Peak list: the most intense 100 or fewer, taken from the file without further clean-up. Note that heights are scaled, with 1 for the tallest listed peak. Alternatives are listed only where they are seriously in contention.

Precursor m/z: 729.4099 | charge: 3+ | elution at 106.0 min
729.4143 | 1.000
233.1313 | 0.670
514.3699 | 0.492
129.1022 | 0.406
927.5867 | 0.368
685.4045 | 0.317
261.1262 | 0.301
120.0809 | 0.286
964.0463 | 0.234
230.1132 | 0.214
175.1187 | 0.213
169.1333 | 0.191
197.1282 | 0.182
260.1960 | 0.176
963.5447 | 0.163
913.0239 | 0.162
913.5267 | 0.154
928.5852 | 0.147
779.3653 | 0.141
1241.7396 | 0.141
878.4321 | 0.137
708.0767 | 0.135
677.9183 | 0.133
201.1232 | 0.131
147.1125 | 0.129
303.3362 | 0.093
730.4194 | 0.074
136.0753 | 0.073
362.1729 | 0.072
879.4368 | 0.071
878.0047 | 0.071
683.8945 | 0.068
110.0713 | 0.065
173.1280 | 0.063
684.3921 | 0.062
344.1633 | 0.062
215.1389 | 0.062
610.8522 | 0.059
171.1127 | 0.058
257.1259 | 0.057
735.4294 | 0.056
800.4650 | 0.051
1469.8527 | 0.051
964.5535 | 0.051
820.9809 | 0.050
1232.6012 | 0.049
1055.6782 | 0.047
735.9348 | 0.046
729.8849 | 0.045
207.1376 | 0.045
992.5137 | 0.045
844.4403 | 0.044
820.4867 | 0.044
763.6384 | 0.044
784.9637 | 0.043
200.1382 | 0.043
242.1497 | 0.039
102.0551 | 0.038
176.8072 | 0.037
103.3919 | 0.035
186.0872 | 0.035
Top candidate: M(ox)LTANAVDLGEKPSVLSAILK, 0.99
Chemical formula: C96H168N24O31S
Calculated monoisotopic mass: 2185.2028 Da
Error: +2.3 ppm
Intensity explained: 48%
Fragment assignments: 102.0551 immonium E, 129.1022 y1-H2O, 147.1125 y1, 197.1282 b2-CH4SO, 233.1313 a2, 257.1259 int. ANA, 260.1960 y2, 261.1262 b2, 344.1633 b3-H2O, 362.1729 b3, 677.9183 y13++, 708.0767 precursor-CH4SO+++, 735.4294 y14++, 735.9348 y14++ isotope, 784.9637 y15++, 820.4867 y16++, 820.9809 y16++ isotope, 913.0239 y18++, 913.5267 y18++ isotope, 927.5867 y9, 928.5852 y9 isotope, 963.5447 y19++, 964.0463 y19++ isotope, 964.5535 y19++ 2nd isotope, 1055.6782 y10, 1241.7396 y12, 1469.8527 y14

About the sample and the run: Peptides were generated by digestion with trypsin. The data come from Q Exactive HF.